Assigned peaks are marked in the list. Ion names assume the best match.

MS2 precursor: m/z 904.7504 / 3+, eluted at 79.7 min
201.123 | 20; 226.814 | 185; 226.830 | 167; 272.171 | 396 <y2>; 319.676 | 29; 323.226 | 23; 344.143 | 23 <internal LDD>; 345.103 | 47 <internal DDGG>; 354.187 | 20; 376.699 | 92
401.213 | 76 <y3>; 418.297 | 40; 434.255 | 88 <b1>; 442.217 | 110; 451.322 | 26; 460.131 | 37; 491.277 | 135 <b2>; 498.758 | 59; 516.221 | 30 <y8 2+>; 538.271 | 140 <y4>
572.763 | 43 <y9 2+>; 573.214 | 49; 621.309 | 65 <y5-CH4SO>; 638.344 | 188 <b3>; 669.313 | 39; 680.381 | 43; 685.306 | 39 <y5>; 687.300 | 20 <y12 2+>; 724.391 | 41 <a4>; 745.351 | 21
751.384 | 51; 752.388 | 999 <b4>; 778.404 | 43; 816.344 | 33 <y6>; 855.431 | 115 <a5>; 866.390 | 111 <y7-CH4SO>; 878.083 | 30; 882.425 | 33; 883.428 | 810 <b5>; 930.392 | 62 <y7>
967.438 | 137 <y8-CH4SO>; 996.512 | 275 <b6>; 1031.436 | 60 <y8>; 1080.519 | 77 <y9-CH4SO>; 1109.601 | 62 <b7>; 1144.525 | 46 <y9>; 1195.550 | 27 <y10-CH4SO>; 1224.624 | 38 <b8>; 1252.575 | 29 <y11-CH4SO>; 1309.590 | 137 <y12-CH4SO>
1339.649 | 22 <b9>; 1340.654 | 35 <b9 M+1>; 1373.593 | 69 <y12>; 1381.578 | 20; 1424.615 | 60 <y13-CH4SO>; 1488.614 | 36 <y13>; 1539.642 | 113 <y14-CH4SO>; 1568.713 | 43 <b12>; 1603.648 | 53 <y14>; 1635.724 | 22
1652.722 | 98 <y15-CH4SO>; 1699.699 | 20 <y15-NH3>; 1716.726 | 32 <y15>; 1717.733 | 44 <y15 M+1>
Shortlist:
#1 [+304.2071]-EGFNMILDDGGDLTNMM[+15.9949]HEPR (weak)
#2 [+304.2071]-EGFNMILDDGGDLTNM[+15.9949]MHEPR (weak)
The fragments leave the site open.
Protein match: Adenosylhomocysteinase (ahcY, Q6MNC0); Observed mass: 2711.229 Da

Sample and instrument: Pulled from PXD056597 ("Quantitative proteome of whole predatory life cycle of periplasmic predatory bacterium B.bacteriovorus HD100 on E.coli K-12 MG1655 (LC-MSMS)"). Sample organism: Bdellovibrio bacteriovorus HD100. Sample details: strain: HD100 and K-12 MG1655; material: cell pellet; genotype: wild type; medium: Ca/HEPES buffer. Protein cleavage by trypsin. Spectrometer: Orbitrap Fusion Lumos.